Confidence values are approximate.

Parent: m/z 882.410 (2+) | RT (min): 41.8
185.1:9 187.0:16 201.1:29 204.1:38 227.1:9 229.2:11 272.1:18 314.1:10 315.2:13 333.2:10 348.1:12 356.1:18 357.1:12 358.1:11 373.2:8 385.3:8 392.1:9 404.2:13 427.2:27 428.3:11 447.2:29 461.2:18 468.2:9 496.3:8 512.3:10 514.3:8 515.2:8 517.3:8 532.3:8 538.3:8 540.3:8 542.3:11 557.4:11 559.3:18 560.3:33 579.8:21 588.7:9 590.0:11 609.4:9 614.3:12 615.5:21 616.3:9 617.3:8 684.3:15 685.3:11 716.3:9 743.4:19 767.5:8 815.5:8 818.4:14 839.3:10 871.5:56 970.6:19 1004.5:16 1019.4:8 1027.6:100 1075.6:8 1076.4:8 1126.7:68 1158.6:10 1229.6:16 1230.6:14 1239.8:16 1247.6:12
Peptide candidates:
1) LDYPEEAWATAIAEAN, probability 0.99
Monoisotopic mass: 1762.8050 Da
Share of listed intensity explained: 27%
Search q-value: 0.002
Precursor neutral mass: 1762.805 Da
Peptide ends: one end was not made by the enzyme
Labelled peaks: [(204.1, "y2"), (201.1, "a2"), (743.4, "y8-17"), (461.2, "a4"), (1004.5, "b8"), (1229.6, "b11-18"), (187.0, "y2-17"), (1230.6, "b11-18 isotope"), (818.4, "b7"), (315.2, "y3-18"), (404.2, "y4"), (1247.6, "b11"), (229.2, "b2"), (1158.6, "b10-18"), (333.2, "y3"), (392.1, "b3"), (1075.6, "b9"), (517.3, "y5")]

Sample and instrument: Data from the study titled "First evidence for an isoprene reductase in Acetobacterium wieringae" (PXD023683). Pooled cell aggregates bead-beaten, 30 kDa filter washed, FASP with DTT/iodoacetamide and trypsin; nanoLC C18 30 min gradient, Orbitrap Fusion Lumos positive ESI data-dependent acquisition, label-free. The protease here was trypsin. The peptide ions were fragmented by HCD; the mass spectrometer was Orbitrap Fusion Lumos. Low-resolution MS/MS; allow 0.5 m/z on fragment masses.